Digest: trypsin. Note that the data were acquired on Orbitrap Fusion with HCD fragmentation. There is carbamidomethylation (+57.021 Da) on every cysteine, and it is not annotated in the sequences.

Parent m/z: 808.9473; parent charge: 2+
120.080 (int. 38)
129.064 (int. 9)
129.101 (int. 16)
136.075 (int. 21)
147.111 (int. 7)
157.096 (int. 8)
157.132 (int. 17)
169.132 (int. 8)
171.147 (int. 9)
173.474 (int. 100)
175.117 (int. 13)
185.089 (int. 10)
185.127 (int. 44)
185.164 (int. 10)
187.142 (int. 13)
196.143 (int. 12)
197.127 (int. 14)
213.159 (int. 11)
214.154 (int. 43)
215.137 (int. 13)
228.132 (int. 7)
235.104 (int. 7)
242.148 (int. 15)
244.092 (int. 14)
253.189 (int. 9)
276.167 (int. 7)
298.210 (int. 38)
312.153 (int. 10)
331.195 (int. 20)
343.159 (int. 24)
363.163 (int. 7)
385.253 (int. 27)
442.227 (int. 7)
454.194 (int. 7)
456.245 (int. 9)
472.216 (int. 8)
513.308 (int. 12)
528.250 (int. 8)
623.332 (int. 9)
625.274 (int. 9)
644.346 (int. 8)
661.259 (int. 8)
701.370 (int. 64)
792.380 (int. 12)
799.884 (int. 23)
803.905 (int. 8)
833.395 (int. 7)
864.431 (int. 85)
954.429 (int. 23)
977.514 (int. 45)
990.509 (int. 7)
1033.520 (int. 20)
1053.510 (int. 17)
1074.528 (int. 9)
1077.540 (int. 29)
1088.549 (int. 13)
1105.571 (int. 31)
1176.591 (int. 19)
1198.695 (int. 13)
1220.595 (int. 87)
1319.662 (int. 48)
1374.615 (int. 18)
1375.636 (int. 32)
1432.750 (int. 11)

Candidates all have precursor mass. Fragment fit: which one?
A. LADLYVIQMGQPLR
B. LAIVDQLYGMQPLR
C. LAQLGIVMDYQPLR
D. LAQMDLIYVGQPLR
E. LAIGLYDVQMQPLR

The answer is B.

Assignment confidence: confident
Assignments:
136.075  imm Y
157.132  a2
175.117  y1
185.127  b2
185.164  internal-IV-28
213.159  internal-IV
214.154  internal-QL-28
242.148  internal-QL
244.092  internal-DQ
298.210  b3
343.159  internal-VDQ
385.253  y3
513.308  y4
623.332  b6-17
644.346  y5
701.370  y6
864.431  y7
977.514  y8
1088.549  y9-17
1105.571  y9
1220.595  y10
1319.662  y11
1432.750  y12